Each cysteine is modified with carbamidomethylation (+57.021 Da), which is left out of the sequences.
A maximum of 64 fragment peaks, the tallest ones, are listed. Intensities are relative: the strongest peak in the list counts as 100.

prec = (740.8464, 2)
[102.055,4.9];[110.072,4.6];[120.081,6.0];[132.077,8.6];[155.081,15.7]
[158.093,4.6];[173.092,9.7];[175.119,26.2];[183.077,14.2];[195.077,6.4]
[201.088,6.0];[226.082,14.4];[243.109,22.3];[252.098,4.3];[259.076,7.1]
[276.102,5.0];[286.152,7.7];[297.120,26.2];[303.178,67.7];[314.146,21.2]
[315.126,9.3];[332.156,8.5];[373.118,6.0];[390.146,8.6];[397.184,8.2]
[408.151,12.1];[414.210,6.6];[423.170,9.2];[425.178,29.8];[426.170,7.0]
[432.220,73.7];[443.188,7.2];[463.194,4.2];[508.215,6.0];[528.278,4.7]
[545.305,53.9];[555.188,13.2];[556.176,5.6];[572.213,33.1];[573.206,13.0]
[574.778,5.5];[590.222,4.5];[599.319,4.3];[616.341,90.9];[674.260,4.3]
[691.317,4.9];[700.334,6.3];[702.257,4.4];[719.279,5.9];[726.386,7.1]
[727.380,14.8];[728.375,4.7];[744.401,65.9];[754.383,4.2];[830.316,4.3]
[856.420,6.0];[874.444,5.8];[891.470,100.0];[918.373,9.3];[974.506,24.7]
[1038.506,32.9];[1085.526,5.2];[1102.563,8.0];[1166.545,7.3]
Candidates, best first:
- EANQM(+15.99)FQALEQR: near certain
Modifications: oxidation on M5; Formula: C61H97N19O22S; Calculated monoisotopic mass: 1479.6776 Da; Taxon: Helicobacter pylori; Neutral mass: 1479.678 Da; Order taken from the database: E1-A2
Ions assigned: 175.119 [y1], 303.178 [y2], 432.220 [y3], 545.305 [y4], 616.341 [y5], 744.401 [y6], 891.470 [y7], 1038.506 [y8], 201.088 [b2], 315.126 [b3], 443.188 [b4], 590.222 [b5], 158.093 [y1-NH3], 286.152 [y2-NH3], 414.210 [y3-H2O], 528.278 [y4-NH3], 599.319 [y5-NH3], 726.386 [y6-H2O], 727.380 [y6-NH3], 874.444 [y7-NH3], 974.506 [y8-CH4SO], 1102.563 [y9-CH4SO], 574.778 [y9-H2O++], 183.077 [b2-H2O], 297.120 [b3-H2O], 425.178 [b4-H2O], 572.213 [b5-H2O], 719.279 [b6-H2O], 918.373 [b8-H2O], 102.055 [a1], 173.092 [a2], 243.109 [internal NQ], 276.102 [internal QM(+15.99)], 314.146 [internal ANQ], 390.146 [internal NQM(+15.99)], 423.170 [internal QM(+15.99)F], 120.081 [immonium F]

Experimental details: Sample conditions: organism: Helicobacter pylori. Proteolysis: trypsin.